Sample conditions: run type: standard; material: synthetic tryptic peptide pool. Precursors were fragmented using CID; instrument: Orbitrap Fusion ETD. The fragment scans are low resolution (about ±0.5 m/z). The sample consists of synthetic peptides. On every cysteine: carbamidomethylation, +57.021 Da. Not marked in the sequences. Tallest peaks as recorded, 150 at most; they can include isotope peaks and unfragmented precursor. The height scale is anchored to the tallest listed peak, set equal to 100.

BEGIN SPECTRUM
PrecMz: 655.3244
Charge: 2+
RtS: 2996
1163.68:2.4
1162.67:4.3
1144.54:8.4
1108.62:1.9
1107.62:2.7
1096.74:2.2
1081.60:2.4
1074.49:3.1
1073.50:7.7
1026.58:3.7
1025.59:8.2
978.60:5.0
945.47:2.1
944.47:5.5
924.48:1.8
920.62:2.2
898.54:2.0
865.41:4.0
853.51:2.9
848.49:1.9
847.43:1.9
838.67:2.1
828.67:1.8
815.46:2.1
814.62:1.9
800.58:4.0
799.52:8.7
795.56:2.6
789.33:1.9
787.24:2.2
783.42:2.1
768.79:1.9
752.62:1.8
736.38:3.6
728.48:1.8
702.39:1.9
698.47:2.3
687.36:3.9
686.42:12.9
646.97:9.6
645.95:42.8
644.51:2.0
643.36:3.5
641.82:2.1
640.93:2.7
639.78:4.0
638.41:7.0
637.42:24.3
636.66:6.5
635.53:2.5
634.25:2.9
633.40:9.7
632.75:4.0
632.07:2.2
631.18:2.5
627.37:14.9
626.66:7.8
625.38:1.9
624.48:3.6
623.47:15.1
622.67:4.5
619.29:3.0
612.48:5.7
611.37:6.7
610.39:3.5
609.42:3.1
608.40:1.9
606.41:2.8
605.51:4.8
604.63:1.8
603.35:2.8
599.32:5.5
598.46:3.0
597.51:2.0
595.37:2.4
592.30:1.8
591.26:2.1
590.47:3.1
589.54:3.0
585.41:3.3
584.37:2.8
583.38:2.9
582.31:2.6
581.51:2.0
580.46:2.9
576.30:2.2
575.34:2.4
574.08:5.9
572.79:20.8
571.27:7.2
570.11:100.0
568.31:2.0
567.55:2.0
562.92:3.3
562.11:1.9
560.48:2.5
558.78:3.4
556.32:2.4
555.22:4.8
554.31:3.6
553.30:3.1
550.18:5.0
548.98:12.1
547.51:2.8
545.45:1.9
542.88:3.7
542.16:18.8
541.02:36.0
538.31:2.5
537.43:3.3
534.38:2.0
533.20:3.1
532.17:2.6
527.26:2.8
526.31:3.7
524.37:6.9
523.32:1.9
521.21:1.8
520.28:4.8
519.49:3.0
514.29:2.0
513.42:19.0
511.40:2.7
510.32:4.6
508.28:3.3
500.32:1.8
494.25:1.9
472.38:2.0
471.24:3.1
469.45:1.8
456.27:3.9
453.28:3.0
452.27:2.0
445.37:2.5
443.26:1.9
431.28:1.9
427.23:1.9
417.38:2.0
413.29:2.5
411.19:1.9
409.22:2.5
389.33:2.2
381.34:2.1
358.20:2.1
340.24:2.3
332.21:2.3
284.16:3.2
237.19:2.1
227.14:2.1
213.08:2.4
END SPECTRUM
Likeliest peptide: MAELEKLEEAF
P(correct): 98%
PTMs: none | Formula: C58H92N12O20S | Explained intensity: 15% | Observed mass: 1308.634 Da | Cleavage: one end was not made by the enzyme | Order taken from the database: M1-A2, K6-L7
Fragment ions:
| m/z | ion |
|---|---|
| 237.19 | y2 |
| 736.38 | y6 |
| 865.41 | y7 |
| 978.60 | y8 |
| 1107.62 | y9 |
| 332.21 | b3 |
| 815.46 | b7 |
| 944.47 | b8 |
| 1073.50 | b9 |
| 1144.54 | b10 |
| 572.79 | b10++ |
| 645.95 | p-H2O++ |
| 945.47 | b8 isotope |
| 1074.49 | b9 isotope |
| 1108.62 | y9 isotope |